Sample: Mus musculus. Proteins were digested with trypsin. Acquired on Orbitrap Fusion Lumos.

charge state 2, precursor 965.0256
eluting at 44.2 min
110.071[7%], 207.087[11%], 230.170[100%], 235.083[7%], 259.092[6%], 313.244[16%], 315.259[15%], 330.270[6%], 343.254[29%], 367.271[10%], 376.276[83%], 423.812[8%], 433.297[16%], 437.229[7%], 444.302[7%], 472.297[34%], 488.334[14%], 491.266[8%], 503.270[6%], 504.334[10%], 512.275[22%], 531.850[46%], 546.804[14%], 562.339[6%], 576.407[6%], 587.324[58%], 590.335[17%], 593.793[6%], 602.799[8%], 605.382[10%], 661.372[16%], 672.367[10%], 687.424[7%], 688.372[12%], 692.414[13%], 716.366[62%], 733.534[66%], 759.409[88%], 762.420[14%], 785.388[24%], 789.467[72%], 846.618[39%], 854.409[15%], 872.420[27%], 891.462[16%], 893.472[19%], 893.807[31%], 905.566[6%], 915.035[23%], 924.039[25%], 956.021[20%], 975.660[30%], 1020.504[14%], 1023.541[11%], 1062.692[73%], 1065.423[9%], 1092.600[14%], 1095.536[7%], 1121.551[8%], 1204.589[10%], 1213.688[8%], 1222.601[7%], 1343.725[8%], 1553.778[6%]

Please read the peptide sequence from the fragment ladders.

The 2+ precursor at m/z 965.0256 corresponds to a neutral mass of 1928.037 Da.

The y series is read from the C-terminus and starts from water plus a proton (19.018):
y1 376.276: +357.258 = K(+229.16)
y2 733.534: +357.258 = K(+229.16)
y3 846.618: +113.084 = L/I
y4 975.660: +129.042 = E
y5 1062.692: +87.032 = S
y6 1213.688: +150.996 = C(+47.98)
From the last y ion to the intact peptide (MH+): 715.36 = residues not identified by this step

b ladder, read from the N-terminal end, beginning with a proton (1.007):
b1 343.254: +342.247 = L/I with the terminal +229.16
b2 472.297: +129.043 = E
b3 587.324: +115.027 = D
b4 716.366: +129.042 = E
b? 1553.778: +837.412 = residues not identified by this step
Gap between the last b ion and the whole peptide (MH+, less water): 357.26 = K(+229.16)

The peptide [+229.1629]-LEDEC[+47.9847]SELK[+229.1629]K[+229.1629] is the match, with a theoretical mass of 1928.038 Da. These steps cannot tell L from I.

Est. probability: 90%
Assignments: 376.276 y1 +K[+229.1629], 733.534 y2 +K[+229.1629], 846.618 y3 +L, 975.660 y4 +E, 1062.692 y5 +S, 531.850 y5++, 1213.688 y6 +C[+47.9847], 343.254 b1 +[+229.1629]-L, 472.297 b2 +E, 587.324 b3 +D, 716.366 b4 +E, 1553.778 b9, 785.388 y9-NH3++, 1065.423 b7-H2O, 315.259 a1, 444.302 a2, 688.372 a4, 956.021 parent-H2O++, 687.424 int. SELK[+229.1629], 230.170 tag ion